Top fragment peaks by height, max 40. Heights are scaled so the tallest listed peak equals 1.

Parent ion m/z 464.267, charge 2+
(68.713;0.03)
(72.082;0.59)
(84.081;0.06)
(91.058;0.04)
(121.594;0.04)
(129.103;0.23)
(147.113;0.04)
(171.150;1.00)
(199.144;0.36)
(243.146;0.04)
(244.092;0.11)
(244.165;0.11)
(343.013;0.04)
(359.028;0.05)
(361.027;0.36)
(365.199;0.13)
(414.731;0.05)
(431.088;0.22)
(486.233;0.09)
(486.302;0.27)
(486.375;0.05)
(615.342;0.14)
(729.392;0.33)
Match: VVNEGGKPK (confidence 99%)
Matched intensity: 79%; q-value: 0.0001; Order not shown by the fragments: G5-K7
Marked peaks: a2 (171.150) | imm. V (72.082) | b2 (199.144) | y7 (729.392) | y5 (486.302) | y1-H2O (129.103) | y6 (615.342) | y7^2 (365.199) | internal-NE (244.092) | y2 (244.165) | imm. K-NH3 (84.081) | y8^2 (414.731) | y1 (147.113) | internal-GGK (243.146)

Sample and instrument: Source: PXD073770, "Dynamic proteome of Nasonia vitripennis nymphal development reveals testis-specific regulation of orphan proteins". This one is from Nasonia vitripennis. enzyme=trypsin. The instrument used was Q Exactive HF.